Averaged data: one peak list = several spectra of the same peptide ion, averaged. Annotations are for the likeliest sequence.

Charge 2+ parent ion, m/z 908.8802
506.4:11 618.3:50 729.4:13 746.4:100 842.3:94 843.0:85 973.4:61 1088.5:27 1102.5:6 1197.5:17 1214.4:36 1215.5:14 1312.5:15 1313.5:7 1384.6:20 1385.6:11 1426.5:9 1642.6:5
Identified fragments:
- 618.3: y5+
- 746.4: y6+
- 1088.5: y9+
- 1312.5: b11+
- 1426.5: b12+
- 1642.6: b14+
- 1384.6: y12-NH3+
- 1214.4: b11-H3PO4+
- 729.4: y6-NH3+ or b6+
- 973.4: y8+ or b9-H3PO4+
- 1215.5: b11-H3PO4+ M+1
- 1313.5: b11+ M+1
- 1385.6: y12-NH3+ M+1
Likeliest peptide: S(+79.97)TM(+15.99)QGQDNIQINSER
Reliability: leaning, 65%
Also possible: ST(+79.97)M(+15.99)QGQDNIQINSER (doubtful, 35%)
Too few site-determining ions to place the modification firmly.

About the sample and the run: The biological source of the sample is Plasmodium falciparum. Precursor fragmentation: CID. Fragment tolerance: 0.5 m/z.